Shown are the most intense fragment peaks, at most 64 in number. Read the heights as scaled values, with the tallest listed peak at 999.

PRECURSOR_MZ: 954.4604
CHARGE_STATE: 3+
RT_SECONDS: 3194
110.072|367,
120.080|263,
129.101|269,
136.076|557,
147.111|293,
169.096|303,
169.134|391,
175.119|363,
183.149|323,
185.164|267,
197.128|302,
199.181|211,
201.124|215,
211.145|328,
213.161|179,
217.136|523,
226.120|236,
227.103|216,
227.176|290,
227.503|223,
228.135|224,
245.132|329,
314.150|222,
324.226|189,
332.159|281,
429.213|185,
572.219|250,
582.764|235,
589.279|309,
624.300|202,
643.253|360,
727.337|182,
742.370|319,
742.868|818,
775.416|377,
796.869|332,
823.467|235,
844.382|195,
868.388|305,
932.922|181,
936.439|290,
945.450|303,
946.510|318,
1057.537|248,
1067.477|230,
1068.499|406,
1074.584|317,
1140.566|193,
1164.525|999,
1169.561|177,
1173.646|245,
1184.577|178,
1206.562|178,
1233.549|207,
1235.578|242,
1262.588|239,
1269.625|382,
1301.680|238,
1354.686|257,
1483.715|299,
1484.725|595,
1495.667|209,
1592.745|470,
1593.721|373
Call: MLSYPGAGHLIEPPYAPLC[Carbamidomethyl]C[Carbamidomethyl]VSWSR, 0.90
Modifications: carbamidomethylation on C19 and carbamidomethylation on C20
Theoretical neutral mass: 2860.3499 Da
Intensity explained: 33%
Bonds covered: 9 of 24
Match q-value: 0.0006
Measured neutral mass: 2860.359 Da
Order taken from the database: M1-L2, Y4-I11, P14-Y15, L18-S24
Fragment ions:
ion	m/z
y1	175.119
y8	1067.477
y9	1164.525
y9(2+)	582.764
y10	1235.578
y12	1495.667
y13	1592.745
y13(2+)	796.869
b2	245.132
b3	332.159
b11	1140.566
b12	1269.625
b3-18	314.150
a2	217.136
internal PGA	226.120
internal PPYA	429.213
immonium H	110.072
immonium Y	136.076

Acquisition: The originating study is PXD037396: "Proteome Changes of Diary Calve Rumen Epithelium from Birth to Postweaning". Sample species: Bos taurus. Conditions of this sample: strain: Holstein; material: rumen epithelium. Proteins were proteolysed with trypsin. The instrument was Q Exactive HF, and the fragmentation method was HCD.